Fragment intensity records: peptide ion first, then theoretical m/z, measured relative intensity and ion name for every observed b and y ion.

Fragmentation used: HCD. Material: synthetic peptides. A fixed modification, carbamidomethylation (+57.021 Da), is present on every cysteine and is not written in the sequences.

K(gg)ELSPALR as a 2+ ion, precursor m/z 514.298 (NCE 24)
175.119 9 y1+
288.203 2 y2+
359.240 2 y3+
372.188 35 b2+
456.293 42 y4+
485.272 29 b3+
543.325 51 y5+
572.304 19 b4+
656.409 100 y6+
740.394 2 b6+
785.452 22 y7+
853.478 6 b7+

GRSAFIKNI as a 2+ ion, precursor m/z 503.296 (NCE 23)
132.102 3 y1+
214.130 2 b2+
246.145 63 y2+
372.199 2 b4+
374.240 23 y3+
380.727 20 b7++
437.748 79 b8++
487.324 4 y4+
519.267 14 b5+
632.352 70 b6+
760.446 100 b7+
792.461 2 y7+

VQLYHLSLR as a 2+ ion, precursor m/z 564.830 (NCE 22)
228.134 85 b2+
341.218 31 b3+
375.235 15 y3+
451.266 46 y7++
488.319 15 y4+
515.296 46 y8++
625.378 38 y5+
641.341 8 b5+
754.425 8 b6+
788.441 62 y6+
901.525 100 y7+

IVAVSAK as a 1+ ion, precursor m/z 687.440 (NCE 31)
147.113 6 y1+
213.160 19 b2+
218.150 11 y2+
284.197 68 b3+
305.182 100 y3+
383.265 26 b4+
404.250 44 y4+
470.297 21 b5+
475.287 63 y5+
541.334 23 b6+
574.356 8 y6+

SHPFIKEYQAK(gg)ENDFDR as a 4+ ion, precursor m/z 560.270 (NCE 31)
175.119 10 y1+
225.098 100 b2+
290.146 8 y2+
437.214 22 y3+
469.219 4 b4+
481.917 1 b11+++
519.236 4 y7++
552.241 20 y4+
554.755 4 y8++
582.303 6 b5+
601.304 3 b10++
618.784 1 y9++
666.284 26 y5+
671.994 26 y15+++
700.315 2 y10++
764.837 1 y11++
786.894 2 b12++
795.327 20 y6+
828.884 6 y12++
885.426 6 y13++
958.961 6 y14++
1037.465 4 y7+
1108.502 4 y8+

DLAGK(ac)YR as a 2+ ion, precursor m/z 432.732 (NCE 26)
175.119 3 y1+
229.118 33 b2+
283.158 1 y4++
300.155 3 b3+
318.677 9 y5++
338.182 6 y2+
375.219 1 y6++
508.288 5 y3+
565.309 48 y4+
636.346 100 y5+

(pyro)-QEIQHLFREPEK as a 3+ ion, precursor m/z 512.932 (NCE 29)
147.113 32 y1+
241.082 9 b2+
276.155 1 y2+
329.680 3 y5++
354.166 11 b3+
373.208 16 y3+
403.214 19 y6++
459.756 30 y7++
482.225 2 b4+
502.251 2 y4+
518.272 10 b8++
528.285 100 y8++
582.793 34 b9++
592.315 40 y9++
619.283 15 b5+
631.320 14 b10++
648.857 20 y10++
658.352 2 y5+
695.841 74 b11++
732.367 9 b6+
805.420 7 y6+
879.436 2 b7+
918.504 7 y7+
1035.537 1 b8+
1055.563 2 y8+
1164.580 3 b9+

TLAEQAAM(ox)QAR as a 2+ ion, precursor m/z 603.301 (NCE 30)
175.119 18 y1+
215.139 20 b2+
246.156 12 y2+
286.176 6 b3+
332.166 5 y6++
374.215 18 y3+
396.195 15 y7++
415.219 18 b4+
460.716 4 y8++
521.250 25 y4+
543.277 9 b5+
592.287 70 y5+
614.314 8 b6+
663.324 100 y6+
791.383 89 y7+
920.425 60 y8+